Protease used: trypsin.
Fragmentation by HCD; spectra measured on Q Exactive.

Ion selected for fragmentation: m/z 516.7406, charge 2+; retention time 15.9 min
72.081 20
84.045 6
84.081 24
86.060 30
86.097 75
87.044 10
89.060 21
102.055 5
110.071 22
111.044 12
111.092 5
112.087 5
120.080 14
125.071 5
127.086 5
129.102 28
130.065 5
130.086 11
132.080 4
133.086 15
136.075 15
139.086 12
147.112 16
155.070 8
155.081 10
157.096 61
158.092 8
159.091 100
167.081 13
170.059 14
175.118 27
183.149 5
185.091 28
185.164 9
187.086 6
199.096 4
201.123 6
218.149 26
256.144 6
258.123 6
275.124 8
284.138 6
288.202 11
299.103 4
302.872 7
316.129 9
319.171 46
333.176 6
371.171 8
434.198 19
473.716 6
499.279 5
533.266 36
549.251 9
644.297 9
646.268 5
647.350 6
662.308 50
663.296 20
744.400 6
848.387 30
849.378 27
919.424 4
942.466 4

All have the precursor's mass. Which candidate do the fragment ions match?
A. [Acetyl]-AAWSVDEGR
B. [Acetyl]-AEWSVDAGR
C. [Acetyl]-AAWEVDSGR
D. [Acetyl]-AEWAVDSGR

Select C ([Acetyl]-AAWEVDSGR).

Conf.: good
Ion assignments:
175.118	y1
319.171	y3
434.198	y4
533.266	y5
662.308	y6
848.387	y7
919.424	y8
185.091	b2
371.171	b3
158.092	y1-NH3
644.297	y6-H2O
167.081	b2-H2O
86.060	a1
157.096	a2
258.123	int AW
316.129	int WE
72.081	V immonium
84.045	E-H2O immonium
102.055	E immonium
112.087	R-NH3 immonium
159.091	W immonium